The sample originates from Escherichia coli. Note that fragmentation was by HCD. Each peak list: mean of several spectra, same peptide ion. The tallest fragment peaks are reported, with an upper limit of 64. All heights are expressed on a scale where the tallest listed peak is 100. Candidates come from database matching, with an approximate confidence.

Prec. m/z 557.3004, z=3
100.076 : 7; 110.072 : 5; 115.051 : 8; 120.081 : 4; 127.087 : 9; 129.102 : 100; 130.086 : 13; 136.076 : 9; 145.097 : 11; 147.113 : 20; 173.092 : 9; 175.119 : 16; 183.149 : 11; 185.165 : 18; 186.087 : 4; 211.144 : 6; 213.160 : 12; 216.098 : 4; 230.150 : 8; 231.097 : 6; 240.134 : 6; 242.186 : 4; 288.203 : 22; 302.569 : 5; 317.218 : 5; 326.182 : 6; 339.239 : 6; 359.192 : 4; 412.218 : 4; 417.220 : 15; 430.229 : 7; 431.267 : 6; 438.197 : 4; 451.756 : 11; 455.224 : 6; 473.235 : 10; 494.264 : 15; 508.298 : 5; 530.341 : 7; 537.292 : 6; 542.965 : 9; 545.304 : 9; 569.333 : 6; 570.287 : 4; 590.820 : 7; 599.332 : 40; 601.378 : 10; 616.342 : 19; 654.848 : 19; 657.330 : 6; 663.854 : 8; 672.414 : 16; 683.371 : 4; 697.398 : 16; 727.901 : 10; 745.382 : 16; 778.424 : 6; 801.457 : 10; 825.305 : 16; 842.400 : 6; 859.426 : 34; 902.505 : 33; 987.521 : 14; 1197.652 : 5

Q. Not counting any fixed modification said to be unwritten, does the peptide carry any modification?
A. Yes, carbamylation on the N-terminus.

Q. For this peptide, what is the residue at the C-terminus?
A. That is lysine (K).

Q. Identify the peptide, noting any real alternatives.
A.
1) [Carbamyl]-ATKEPIKNEANNGLK 99%

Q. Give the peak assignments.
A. 129.102 = y1-18; 599.332 = y11(2+); 859.426 = y8; 147.113 = y1; 654.848 = y12-18(2+); 616.342 = y6; 745.382 = y7; 494.264 = y9(2+); 987.521 = y9; 130.086 = y1-17; 727.901 = y13(2+); 473.235 = b4; 545.304 = y5; 663.854 = y12(2+); 115.051 = b1; 590.820 = y11-17(2+); 778.424 = y14(2+); 326.182 = b3-18; 339.239 = internal PIK; 842.400 = y8-17; 455.224 = b4-18; 1197.652 = y11; 317.218 = y3; 242.186 = y2-18; 683.371 = b6; 570.287 = b5; 216.098 = b2; 359.192 = internal TKE